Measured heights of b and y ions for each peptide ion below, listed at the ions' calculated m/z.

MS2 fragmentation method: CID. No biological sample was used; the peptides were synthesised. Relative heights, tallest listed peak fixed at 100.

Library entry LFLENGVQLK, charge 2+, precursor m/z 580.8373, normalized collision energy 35
260.197 6 y(2)
261.160 37 b(2)
329.698 2 y(6)++
374.244 17 b(3)
388.255 12 y(3)
487.324 6 y(4)
503.286 10 b(4)
524.295 10 y(9)++
544.345 14 y(5)
617.329 4 b(5)
658.388 31 y(6)
674.351 1 b(6)
773.419 5 b(7)
787.431 46 y(7)
900.515 100 y(8)
901.478 40 b(8)
1014.562 7 b(9)
1047.583 3 y(9)

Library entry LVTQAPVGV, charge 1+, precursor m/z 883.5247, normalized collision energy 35
274.176 1 y(3)
371.229 75 y(4)
442.266 38 y(5)
513.303 100 b(5)
570.325 17 y(6)
610.356 9 b(6)
671.372 37 y(7)
709.424 79 b(7)
766.446 48 b(8)
770.441 2 y(8)

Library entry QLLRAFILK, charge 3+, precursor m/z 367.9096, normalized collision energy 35
147.113 25 y(1)
187.144 8 y(3)++
242.150 23 b(2)
256.171 2 b(4)++
260.197 35 y(2)
260.678 11 y(4)++
291.690 3 b(5)++
296.197 9 y(5)++
355.234 5 b(3)
373.281 95 y(3)
374.247 100 y(6)++
421.766 7 b(7)++
430.789 83 y(7)++
478.308 20 b(8)++
487.331 12 y(8)++
520.349 22 y(4)
591.386 13 y(5)
729.441 2 b(6)
842.525 2 b(7)

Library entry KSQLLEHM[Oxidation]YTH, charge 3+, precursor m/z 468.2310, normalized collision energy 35
156.077 15 y(1)
216.134 4 b(2)
257.124 2 y(2)
352.645 17 y(5)++
417.166 2 y(6)++
418.735 17 b(7)++
420.188 10 y(3)
473.708 2 y(7)++
492.253 8 b(8)++
530.250 10 y(8)++
567.223 19 y(4)
570.361 6 b(5)
573.784 6 b(9)++
594.279 12 y(9)++
624.308 23 b(10)++
637.795 100 y(10)++
699.404 8 b(6)
704.282 8 y(5)
833.325 4 y(6)
946.409 4 y(7)

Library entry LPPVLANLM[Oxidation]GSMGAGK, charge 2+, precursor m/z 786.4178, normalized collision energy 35
275.171 1 y(3)
308.197 2 b(3)
332.193 5 y(4)
407.265 13 b(4)
463.233 5 y(5)
491.228 2 y(10)++
520.349 17 b(5)
526.747 9 y(11)++
550.265 5 y(6)
583.289 4 y(12)++
591.386 17 b(6)
607.287 14 y(7)
632.823 3 y(13)++
681.349 47 y(14)++
705.429 9 b(7)
729.876 100 y(15)++
754.322 69 y(8)
818.513 7 b(8)
867.406 13 y(9)
965.549 9 b(9)
981.449 31 y(10)
1022.570 5 b(10)
1052.486 40 y(11)
1109.602 5 b(11)
1165.570 20 y(12)
1240.643 3 b(12)
1264.639 3 y(13)
1297.664 7 b(13)
1361.692 54 y(14)
1368.701 7 b(14)
1425.723 4 b(15)

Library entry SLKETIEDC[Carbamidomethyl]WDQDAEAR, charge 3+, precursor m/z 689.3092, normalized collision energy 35
229.634 2 b(4)++
246.156 29 y(2)
329.218 5 b(3)
336.700 5 b(6)++
345.164 3 y(6)++
375.199 23 y(3)
402.678 8 y(7)++
446.236 43 y(4)
458.261 10 b(4)
495.717 22 y(8)++
538.750 8 b(9)++
559.309 15 b(5)
561.263 62 y(5)
575.733 34 y(9)++
631.790 29 b(10)++
633.246 41 y(10)++
672.393 78 b(6)
697.768 3 y(11)++
753.332 15 b(12)++
754.310 19 y(12)++
801.435 42 b(7)
804.348 100 y(7)
810.846 37 b(13)++
846.365 12 b(14)++
869.355 9 y(14)++
910.886 25 b(15)++
916.462 26 b(8)
933.402 28 y(15)++
946.404 13 b(16)++
990.428 42 y(8)
1076.493 27 b(9)
1150.458 4 y(9)
1262.572 8 b(10)
1265.485 4 y(10)
1377.599 6 b(11)

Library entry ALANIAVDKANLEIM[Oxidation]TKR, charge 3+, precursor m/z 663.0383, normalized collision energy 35
256.166 1 b(3)
332.694 2 y(5)++
370.208 4 b(4)
404.262 1 y(3)
453.758 1 y(7)++
483.293 7 b(5)
484.282 2 b(10)++
546.298 2 y(9)++
551.297 3 y(4)
554.330 2 b(6)
597.846 1 b(12)++
610.345 5 y(10)++
667.858 1 y(11)++
717.393 21 y(12)++
718.909 5 b(14)++
752.911 100 y(13)++
768.425 1 b(8)
793.424 5 y(6)
809.453 25 y(14)++
866.475 30 y(15)++
901.993 67 y(16)++
906.508 2 y(7)
958.535 1 y(17)++
1020.551 1 y(8)
1091.588 1 y(9)

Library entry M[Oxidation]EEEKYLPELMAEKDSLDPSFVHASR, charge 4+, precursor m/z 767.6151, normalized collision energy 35
235.627 2 y(4)++
262.151 2 y(2)
277.085 1 b(2)
285.161 2 y(5)++
332.136 2 b(5)++
333.188 8 y(3)
358.696 4 y(6)++
402.212 2 y(7)++
406.128 1 b(3)
450.738 58 y(8)++
470.247 26 y(4)
486.916 1 y(13)+++
508.251 3 y(9)++
518.736 1 b(8)++
535.170 3 b(4)
553.609 2 y(15)+++
564.793 2 y(10)++
569.315 19 y(5)
583.258 4 b(9)++
597.289 2 y(16)+++
608.309 3 y(11)++
634.984 4 y(17)+++
639.800 4 b(10)++
647.294 1 b(16)+++
663.265 4 b(5)
665.823 3 y(12)++
705.320 4 b(11)++
710.349 16 y(19)+++
716.384 17 y(6)
723.331 2 b(18)+++
729.870 4 y(13)++
740.839 3 b(12)++
748.044 5 y(20)+++
755.682 2 b(19)+++
784.692 1 b(20)+++
794.392 4 y(14)++
802.398 3 y(21)+++
803.416 10 y(7)
805.360 3 b(13)++
826.329 4 b(6)
829.910 6 y(15)++
845.097 2 y(22)+++
866.738 1 b(22)+++
888.111 1 y(23)+++
895.431 8 y(16)++
900.469 20 y(8)
912.424 6 b(23)+++
926.921 4 b(15)++
931.125 3 y(24)+++
936.103 5 b(24)+++
939.413 16 b(7)
951.973 3 y(17)++
970.437 4 b(16)++
974.139 1 y(25)+++
1015.496 3 y(9)
1016.494 4 y(18)++
1026.979 4 b(17)++
1036.466 2 b(8)
1065.020 3 y(19)++
1084.492 100 b(18)++
1133.019 1 b(19)++
1165.508 4 b(9)
1176.535 4 b(20)++
1250.069 6 b(21)++
1278.592 3 b(10)
1299.603 1 b(22)++
1330.639 1 y(12)
1409.633 2 b(11)

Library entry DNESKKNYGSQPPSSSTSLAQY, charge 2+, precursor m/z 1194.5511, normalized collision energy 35
702.342 2 b(6)
810.368 1 b(15)++
816.385 2 b(7)
971.979 2 y(18)++
979.448 6 b(8)
1004.466 5 b(19)++
1015.495 7 y(19)++
1036.469 2 b(9)
1039.985 2 b(20)++
1040.490 8 y(10)
1104.014 13 b(21)++
1123.501 4 b(10)
1137.038 4 y(21)++
1137.542 100 y(11)
1251.560 42 b(11)
1265.601 2 y(12)
1348.613 2 b(12)
1409.654 3 y(14)
1532.698 1 b(14)
1572.718 1 y(15)
1619.730 2 b(15)
1686.761 1 y(16)
1814.856 2 y(17)

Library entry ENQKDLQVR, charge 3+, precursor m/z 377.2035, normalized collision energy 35
175.119 18 y(1)
201.627 23 y(3)++
258.169 18 y(4)++
274.187 77 y(2)
315.682 14 y(5)++
364.682 14 b(6)++
379.730 18 y(6)++
402.246 100 y(3)
428.712 5 b(7)++
443.759 32 y(7)++
478.246 9 b(8)++
500.246 18 b(4)
515.330 18 y(4)
630.357 5 y(5)

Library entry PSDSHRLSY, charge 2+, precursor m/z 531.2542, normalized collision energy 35
182.081 45 y(1)
185.092 8 b(2)
262.609 1 b(5)++
269.113 12 y(2)
269.653 2 y(4)++
300.119 17 b(3)
338.182 6 y(5)++
340.659 13 b(6)++
382.197 19 y(3)
387.151 8 b(4)
397.201 35 b(7)++
439.212 25 y(7)++
440.717 100 b(8)++
482.728 56 y(8)++
524.210 8 b(5)
538.298 19 y(4)
675.357 21 y(5)
680.311 13 b(6)
762.389 47 y(6)
793.395 14 b(7)
877.416 29 y(7)
880.427 40 b(8)
964.448 19 y(8)

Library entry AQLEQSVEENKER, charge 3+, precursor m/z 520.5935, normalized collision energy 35
200.103 9 b(2)
313.187 3 b(3)
495.746 2 y(8)++
559.775 4 y(9)++
624.297 20 y(10)++
680.839 100 y(11)++